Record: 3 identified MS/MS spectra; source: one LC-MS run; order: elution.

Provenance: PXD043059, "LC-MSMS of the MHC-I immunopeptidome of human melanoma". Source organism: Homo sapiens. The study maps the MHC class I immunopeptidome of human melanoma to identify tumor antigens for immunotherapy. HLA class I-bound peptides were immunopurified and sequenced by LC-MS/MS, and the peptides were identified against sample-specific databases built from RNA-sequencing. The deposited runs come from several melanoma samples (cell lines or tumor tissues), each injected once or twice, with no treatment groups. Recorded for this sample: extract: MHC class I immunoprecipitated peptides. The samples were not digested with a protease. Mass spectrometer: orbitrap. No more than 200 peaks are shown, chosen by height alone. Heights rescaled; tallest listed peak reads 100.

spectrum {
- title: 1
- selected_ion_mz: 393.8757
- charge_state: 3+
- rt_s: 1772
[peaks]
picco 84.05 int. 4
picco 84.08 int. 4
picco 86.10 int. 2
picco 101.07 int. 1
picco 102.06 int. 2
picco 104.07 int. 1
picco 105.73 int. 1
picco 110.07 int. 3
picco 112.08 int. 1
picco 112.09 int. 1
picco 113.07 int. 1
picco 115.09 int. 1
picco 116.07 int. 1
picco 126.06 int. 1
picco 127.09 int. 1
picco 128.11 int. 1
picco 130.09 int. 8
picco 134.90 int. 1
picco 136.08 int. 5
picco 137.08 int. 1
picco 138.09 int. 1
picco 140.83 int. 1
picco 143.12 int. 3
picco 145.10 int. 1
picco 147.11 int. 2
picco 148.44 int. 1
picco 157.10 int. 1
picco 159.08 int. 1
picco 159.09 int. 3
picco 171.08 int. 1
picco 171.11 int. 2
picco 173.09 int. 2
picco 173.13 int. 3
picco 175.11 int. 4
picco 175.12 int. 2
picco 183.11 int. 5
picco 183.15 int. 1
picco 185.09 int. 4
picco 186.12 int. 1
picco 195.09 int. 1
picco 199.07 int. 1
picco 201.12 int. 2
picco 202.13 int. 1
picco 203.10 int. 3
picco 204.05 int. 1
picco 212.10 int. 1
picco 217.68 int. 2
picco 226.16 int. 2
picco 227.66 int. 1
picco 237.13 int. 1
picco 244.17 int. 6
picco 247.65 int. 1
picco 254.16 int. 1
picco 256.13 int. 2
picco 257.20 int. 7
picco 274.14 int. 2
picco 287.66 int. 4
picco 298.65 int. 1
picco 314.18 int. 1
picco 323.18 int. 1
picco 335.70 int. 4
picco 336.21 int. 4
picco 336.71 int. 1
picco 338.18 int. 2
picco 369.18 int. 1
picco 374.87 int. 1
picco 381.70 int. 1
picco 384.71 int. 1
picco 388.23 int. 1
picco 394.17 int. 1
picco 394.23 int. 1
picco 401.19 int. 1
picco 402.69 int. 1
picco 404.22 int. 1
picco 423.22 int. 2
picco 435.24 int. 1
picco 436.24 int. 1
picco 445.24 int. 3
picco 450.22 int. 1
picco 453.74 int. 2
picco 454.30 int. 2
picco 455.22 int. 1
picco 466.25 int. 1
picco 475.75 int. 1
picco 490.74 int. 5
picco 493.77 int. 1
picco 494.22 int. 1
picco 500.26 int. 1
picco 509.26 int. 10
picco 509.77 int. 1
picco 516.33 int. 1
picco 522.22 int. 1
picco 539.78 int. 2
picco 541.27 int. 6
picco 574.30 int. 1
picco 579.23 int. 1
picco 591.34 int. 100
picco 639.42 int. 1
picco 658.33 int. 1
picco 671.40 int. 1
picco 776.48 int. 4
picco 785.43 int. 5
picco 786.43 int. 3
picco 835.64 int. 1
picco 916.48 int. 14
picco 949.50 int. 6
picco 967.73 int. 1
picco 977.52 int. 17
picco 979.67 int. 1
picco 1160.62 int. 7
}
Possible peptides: {"TTAVTDPRYR": "secure, 99%"}
Mods: none
Chemical formula: C50H82N16O17
Explained intensity: 53%
Cleavages seen: 7 of 9
Precursor neutral mass: 1178.605 Da
Interpreted peaks:
  112.09 imm. R-NH3
  136.08 imm. Y
  137.08 imm. Y M+1
  143.12 internal AV-CO
  145.10 internal TA-CO
  171.11 internal AV
  173.09 internal TA
  173.13 internal VT-CO
  175.11 a2+
  175.12 y1+
  183.11 internal VT-H2O
  185.09 b2-H2O+
  201.12 internal VT
  202.13 internal VT M+1
  203.10 b2+
  247.65 y3++
  256.13 b3-H2O+
  274.14 b3+
  287.66 y4-NH3++
  338.18 y2+
  445.24 y7-NH3++
  453.74 y7++
  539.78 y9++
  574.30 y4-NH3+
  591.34 y4+
  977.52 y8+

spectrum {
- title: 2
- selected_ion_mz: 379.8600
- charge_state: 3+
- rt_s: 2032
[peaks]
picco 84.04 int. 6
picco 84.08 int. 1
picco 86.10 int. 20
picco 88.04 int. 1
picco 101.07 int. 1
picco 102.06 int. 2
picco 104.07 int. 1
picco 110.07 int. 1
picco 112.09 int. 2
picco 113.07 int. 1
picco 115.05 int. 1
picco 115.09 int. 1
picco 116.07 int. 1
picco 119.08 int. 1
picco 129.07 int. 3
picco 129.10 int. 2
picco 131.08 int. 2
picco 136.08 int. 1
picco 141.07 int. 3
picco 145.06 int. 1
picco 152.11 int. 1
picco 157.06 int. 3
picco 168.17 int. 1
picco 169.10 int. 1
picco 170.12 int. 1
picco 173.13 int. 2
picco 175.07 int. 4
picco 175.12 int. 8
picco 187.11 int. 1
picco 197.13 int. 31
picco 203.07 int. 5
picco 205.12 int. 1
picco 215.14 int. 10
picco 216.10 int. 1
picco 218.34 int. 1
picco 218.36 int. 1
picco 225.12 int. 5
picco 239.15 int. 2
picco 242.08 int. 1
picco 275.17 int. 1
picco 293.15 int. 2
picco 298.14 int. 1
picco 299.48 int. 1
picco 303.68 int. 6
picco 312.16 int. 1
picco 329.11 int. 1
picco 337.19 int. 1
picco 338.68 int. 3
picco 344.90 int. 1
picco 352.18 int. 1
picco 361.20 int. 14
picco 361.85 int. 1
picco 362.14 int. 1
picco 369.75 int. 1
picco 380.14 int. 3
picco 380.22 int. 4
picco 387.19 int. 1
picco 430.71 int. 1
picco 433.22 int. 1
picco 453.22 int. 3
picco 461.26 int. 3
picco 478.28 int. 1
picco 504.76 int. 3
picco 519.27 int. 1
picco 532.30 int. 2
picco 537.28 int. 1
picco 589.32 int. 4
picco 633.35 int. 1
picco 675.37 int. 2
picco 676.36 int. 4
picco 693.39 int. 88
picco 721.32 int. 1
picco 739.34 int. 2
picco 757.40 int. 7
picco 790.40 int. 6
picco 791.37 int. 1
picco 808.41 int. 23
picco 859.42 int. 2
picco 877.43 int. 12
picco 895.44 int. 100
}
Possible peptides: {"ELSDSGAFRR": "secure, 99%"}
Mods: none
Chemical formula: C47H76N16O17
Explained intensity: 55%
Cleavages seen: 7 of 9
Precursor neutral mass: 1136.558 Da
Interpreted peaks:
  84.04 imm. E-H2O
  86.10 imm. L/I
  88.04 imm. D
  101.07 internal GA-CO
  102.06 a1+
  112.09 imm. R-NH3
  129.07 internal GA
  145.06 internal SG
  175.07 internal SD-CO
  175.12 y1+
  203.07 internal SD
  215.14 a2+
  216.10 internal SGA
  225.12 b2-H2O+
  275.17 y4++
  303.68 y5++
  312.16 b3-H2O+
  338.68 y6-NH3++
  461.26 y3-NH3+
  478.28 y3+
  504.76 y9++
  532.30 y4-NH3+
  589.32 y5-NH3+
  675.37 y6-H2O+
  676.36 y6-NH3+
  790.40 y7-H2O+
  808.41 y7+
  877.43 y8-H2O+
  895.44 y8+

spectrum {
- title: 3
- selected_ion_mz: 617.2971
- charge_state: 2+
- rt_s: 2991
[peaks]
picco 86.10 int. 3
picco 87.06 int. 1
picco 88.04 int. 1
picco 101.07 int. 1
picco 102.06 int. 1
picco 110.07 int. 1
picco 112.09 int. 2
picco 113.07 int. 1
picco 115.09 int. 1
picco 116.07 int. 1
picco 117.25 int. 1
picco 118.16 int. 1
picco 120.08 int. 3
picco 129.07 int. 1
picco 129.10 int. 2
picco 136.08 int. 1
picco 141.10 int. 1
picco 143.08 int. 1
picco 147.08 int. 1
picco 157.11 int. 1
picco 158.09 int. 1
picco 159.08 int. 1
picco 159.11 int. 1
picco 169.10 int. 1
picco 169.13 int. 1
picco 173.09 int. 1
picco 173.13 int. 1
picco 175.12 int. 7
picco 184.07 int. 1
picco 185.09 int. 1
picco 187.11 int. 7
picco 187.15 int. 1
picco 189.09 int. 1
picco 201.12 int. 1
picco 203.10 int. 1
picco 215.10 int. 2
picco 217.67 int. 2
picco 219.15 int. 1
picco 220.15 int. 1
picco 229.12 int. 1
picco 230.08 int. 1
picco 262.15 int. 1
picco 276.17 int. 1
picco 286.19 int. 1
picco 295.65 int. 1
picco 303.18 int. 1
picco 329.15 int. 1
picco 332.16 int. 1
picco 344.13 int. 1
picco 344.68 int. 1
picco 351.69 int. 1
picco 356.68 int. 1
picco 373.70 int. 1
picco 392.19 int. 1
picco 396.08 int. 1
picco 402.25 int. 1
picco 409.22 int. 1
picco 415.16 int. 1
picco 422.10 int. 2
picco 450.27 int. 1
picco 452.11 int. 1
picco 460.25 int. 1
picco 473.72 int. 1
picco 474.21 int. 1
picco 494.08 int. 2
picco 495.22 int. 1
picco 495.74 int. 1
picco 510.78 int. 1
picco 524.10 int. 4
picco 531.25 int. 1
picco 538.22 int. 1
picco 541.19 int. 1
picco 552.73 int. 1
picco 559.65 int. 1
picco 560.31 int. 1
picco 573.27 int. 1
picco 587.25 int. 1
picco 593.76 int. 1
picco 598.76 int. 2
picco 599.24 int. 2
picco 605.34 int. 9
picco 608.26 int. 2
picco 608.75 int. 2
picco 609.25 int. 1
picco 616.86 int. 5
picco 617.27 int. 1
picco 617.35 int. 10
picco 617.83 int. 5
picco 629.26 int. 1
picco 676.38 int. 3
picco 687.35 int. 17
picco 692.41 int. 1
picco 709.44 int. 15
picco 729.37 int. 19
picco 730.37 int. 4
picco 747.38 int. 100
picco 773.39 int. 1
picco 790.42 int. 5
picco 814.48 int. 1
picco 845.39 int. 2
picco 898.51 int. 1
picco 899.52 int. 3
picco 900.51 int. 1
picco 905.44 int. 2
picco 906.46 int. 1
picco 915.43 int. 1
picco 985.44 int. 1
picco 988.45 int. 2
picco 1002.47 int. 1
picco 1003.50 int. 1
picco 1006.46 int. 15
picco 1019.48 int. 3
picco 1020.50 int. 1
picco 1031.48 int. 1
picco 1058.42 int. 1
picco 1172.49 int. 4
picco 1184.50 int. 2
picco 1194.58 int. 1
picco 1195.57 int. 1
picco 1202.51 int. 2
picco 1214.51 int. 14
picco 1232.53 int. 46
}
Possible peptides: {"DVNDNAPVFSR": "probable, 90%"}
Mods: none
Chemical formula: C52H80N16O19
Explained intensity: 13%
Cleavages seen: 8 of 10
Precursor neutral mass: 1232.580 Da
Interpreted peaks:
  87.06 imm. N
  88.04 a1+
  112.09 imm. R-NH3
  120.08 imm. F
  157.11 y1-H2O+
  158.09 y1-NH3+
  175.12 y1+
  187.11 a2+
  215.10 b2+
  262.15 y2+
  303.18 y5++
  329.15 b3+
  392.19 y3-NH3+
  409.22 y3+
  541.19 b5-NH3+
  605.34 y5+
  629.26 b6+
  676.38 y6+
  773.39 y7-NH3+
  790.42 y7+
  905.44 y8+
  1002.47 y9-NH3+
  1019.48 y9+